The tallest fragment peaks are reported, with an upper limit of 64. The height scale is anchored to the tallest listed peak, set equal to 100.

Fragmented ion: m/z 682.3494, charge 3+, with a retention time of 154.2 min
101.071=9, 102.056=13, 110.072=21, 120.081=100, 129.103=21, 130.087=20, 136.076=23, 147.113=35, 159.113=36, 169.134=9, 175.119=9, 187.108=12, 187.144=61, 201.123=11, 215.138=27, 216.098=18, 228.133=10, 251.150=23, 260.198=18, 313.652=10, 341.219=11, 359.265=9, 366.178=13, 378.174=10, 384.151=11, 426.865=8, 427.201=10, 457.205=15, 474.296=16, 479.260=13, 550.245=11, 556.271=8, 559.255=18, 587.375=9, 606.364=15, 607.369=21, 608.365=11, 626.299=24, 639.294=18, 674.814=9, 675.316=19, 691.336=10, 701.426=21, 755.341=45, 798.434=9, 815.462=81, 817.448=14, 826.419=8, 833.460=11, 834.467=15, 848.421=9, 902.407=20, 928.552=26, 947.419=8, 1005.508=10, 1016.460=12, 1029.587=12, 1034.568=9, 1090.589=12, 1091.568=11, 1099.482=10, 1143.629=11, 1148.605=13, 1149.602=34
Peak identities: imm. E 102.056, imm. H 110.072, imm. F 120.081, y1-H2O 129.103, y1-NH3 130.087, y1 147.113, internal-TL-CO 187.144, internal-TL 215.138, internal-NT 216.098, internal-LN 228.133, b2 251.150, y2 260.198, b5(2+) 313.652, y3 359.265, b3 366.178, b6(2+) 378.174, internal-NNLD 457.205, y4 474.296, b4 479.260, b9-H2O(2+) 550.245, b9(2+) 559.255, y5 587.375, b5 626.299, y6 701.426, b6 755.341, y7-NH3 798.434, y7 815.462, b7 902.407, y8 928.552, b8 1016.460, y9 1029.587, b9-H2O 1099.482, y10 1143.629
Ranking:
1. LHDLM(ox)EFNTLNNLDVIK [near certain, 99%]
PTMs: oxidation on M5 | Elemental formula: C90H145N23O29S | Calculated mass: 2044.0299 Da | Precursor mass error: -1.7 ppm | Intensity explained: 65% | Protein: Cytosolic phospholipase A2 (PLA2G4A, P49147) | Order not shown by the fragments: L1-H2

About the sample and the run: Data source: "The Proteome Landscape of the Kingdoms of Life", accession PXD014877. Conditions of this sample: organism: Gallus gallus; fraction: high-pH fraction 7. Digestion: trypsin. The peptide ions were fragmented by HCD; the mass spectrometer was Q Exactive.